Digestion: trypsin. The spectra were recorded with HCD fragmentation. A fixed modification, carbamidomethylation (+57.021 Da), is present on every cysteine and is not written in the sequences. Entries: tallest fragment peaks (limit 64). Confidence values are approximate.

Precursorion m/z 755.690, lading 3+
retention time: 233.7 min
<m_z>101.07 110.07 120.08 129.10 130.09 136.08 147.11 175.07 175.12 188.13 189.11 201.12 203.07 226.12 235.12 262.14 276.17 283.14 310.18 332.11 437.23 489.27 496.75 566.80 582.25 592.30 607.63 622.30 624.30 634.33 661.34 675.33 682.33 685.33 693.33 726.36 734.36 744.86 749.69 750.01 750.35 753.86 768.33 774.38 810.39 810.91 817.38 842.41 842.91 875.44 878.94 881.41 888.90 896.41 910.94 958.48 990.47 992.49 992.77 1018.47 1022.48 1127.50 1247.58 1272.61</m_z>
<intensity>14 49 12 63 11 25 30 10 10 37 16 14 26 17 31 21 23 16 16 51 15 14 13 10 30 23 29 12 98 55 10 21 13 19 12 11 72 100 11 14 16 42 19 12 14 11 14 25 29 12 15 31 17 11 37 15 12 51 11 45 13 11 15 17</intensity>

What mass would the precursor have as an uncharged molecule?
First m/z − 1.00728, then × 3: 2264.048 Da.

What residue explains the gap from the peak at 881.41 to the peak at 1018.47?
The spacing comes out at 137.06. That corresponds to histidine (H), residue mass 137.06.

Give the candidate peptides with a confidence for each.
SDEIHWLHPQM[Oxidation]TVGEVQDK
Assignment confidence: 90%

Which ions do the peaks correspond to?
| m/z | ion |
|---|---|
| 147.11 | y1 |
| 262.14 | y2 |
| 489.27 | y4 |
| 675.33 | y6 |
| 875.44 | y8 |
| 1022.48 | y9 |
| 1247.58 | y11 |
| 624.30 | y11++ |
| 842.41 | y14++ |
| 910.94 | y15++ |
| 203.07 | b2 |
| 332.11 | b3 |
| 582.25 | b5 |
| 768.33 | b6 |
| 881.41 | b7 |
| 1018.47 | b8 |
| 622.30 | b10++ |
| 888.90 | b15++ |
| 129.10 | y1-H2O |
| 130.09 | y1-NH3 |
| 592.30 | y11-CH4SO++ |
| 878.94 | y15-CH4SO++ |
| 958.48 | y16-H2O++ |
| 175.07 | a2 |
| 990.47 | a8 |
| 734.36 | p-CH4SO+++ |
| 749.69 | p-H2O+++ |
| 750.01 | p-NH3+++ |
| 437.23 | internal IHW |
| 101.07 | Imm-Q |
| 110.07 | Imm-H |
| 842.91 | y14++ 13C |